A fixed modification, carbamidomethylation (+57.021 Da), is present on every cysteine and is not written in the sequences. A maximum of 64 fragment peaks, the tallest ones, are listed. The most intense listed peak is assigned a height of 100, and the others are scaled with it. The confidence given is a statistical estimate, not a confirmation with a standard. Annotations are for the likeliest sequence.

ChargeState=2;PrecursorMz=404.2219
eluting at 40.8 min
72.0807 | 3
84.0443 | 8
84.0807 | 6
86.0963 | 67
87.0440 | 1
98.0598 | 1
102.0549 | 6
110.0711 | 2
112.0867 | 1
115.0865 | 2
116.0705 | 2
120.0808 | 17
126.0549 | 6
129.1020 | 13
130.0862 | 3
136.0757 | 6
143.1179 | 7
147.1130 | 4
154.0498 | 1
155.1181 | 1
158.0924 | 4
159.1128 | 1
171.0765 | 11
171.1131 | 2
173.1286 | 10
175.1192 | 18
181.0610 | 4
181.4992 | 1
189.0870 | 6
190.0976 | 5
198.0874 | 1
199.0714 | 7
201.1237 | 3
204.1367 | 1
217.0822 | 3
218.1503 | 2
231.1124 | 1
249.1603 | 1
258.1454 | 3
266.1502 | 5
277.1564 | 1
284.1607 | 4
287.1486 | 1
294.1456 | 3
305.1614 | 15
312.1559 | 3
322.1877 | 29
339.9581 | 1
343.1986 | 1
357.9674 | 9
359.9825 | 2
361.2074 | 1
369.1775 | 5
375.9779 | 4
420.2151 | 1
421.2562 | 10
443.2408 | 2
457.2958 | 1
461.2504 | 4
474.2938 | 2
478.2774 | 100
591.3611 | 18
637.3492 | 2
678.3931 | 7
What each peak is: y1 +R at 175.1192; y2 +F at 322.1877; y3 +V at 421.2562; y4 +G at 478.2774; y5 +I at 591.3611; y6 +S at 678.3931; b2 +ES at 217.0822; y1-NH3 at 158.0924; y2-NH3 at 305.1614; y4-NH3 at 461.2504; b2-H2O at 199.0714; b3-H2O at 312.1559; b4-H2O at 369.1775; a1 at 102.0549; a2 at 189.0870; int(IG-CO) at 143.1179; int(IG) at 171.1131; int(SI-CO) at 173.1286; int(SI) at 201.1237; int(SIG) at 258.1454; Imm-V at 72.0807; Imm-E-H2O at 84.0443; Imm-L/I at 86.0963; Imm-R-NH3 at 112.0867; Imm-F at 120.0808
Candidate: ESIGVFR
Match confidence: 99%
Mods: none | Monoisotopic mass: 806.4287 Da | Precursor error: +0.7 ppm | Bond coverage: 6 of 6 | Source protein: Pentatricopeptide repeat-containing protein (KIW84_041768, A0A9D5APR3) | Measured neutral mass: 806.429 Da

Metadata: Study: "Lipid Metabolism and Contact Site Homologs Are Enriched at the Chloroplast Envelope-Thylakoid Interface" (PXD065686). The sample was prepared from Lathyrus oleraceus. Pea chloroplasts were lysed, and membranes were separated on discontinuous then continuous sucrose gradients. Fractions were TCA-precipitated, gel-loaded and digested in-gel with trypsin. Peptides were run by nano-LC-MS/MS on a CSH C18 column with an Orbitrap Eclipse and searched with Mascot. Experimental condition: material: chloroplast membrane fraction; extract: sucrose gradient membrane fraction, in-gel tryptic digest. Cleavage enzyme: trypsin. Instrument: Orbitrap Eclipse.